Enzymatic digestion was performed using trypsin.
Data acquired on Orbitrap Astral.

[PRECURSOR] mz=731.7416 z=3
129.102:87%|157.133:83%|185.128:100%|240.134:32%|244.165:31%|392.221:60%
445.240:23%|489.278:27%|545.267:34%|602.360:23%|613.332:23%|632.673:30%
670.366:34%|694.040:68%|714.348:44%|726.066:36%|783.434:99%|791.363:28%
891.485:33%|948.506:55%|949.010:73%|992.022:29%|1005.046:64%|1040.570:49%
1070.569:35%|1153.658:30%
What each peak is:
y1-H2O: 129.102
a2: 157.133
b2: 185.128
y2: 244.165
y8(2+): 392.221
y4: 445.240
y17(3+): 632.673
y18(3+): 670.366
p-NH3(3+): 726.066
y16(2+): 891.485
y17(2+): 948.506
y17(2+) M+1: 949.010
y18(2+): 1005.046
b9: 1040.570
Sequence: IALNEELEKIEKPAGISNPK [0.90]
Modifications: none
Monoisotopic mass: 2192.2052 Da
Precursor error: -1.0 ppm
Bonds covered: 7 of 19
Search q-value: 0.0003